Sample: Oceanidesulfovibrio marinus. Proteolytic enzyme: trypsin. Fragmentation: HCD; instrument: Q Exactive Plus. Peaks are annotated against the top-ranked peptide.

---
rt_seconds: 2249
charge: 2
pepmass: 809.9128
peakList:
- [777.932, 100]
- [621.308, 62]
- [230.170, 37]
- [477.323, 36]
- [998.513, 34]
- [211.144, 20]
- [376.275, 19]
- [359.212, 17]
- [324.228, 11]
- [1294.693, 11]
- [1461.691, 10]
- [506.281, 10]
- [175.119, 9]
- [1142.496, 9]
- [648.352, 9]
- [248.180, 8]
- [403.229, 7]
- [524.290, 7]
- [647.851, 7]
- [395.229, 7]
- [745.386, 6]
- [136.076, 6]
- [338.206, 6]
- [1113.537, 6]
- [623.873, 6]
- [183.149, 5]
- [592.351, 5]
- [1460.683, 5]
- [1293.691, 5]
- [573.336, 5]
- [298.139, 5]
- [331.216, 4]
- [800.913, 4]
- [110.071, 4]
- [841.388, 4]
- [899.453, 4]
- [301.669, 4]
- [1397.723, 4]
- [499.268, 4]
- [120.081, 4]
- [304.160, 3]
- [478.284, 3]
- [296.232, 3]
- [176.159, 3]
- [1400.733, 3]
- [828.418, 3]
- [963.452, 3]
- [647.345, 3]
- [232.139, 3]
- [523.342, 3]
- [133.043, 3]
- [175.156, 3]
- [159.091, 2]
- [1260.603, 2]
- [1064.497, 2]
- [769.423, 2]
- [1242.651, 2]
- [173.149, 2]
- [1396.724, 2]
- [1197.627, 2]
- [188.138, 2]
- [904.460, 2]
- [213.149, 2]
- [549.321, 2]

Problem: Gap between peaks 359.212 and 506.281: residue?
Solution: Between the peaks lies a gap of 147.069, matching phenylalanine (F), for which the residue mass is 147.068.

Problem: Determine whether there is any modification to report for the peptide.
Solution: Yes. On the peptide: a TMT 6/10/11-plex tag on the N-terminus and a TMT 6/10/11-plex tag on K9.

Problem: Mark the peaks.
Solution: F immonium at 120.081; Y immonium at 136.076; W immonium at 159.091; tag ion at 230.170; a1 at 331.216; b1 at 359.212; y1 at 376.275; y2 at 477.323; a2 at 478.284; b2 at 506.281; y3 at 592.351; b3 at 621.308; b5 at 841.388; y6 at 998.513; y7 at 1113.537; b7 at 1142.496; y8 at 1260.603

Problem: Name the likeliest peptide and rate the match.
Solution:
* (tmt)-EFDGYWDTK(tmt) | secure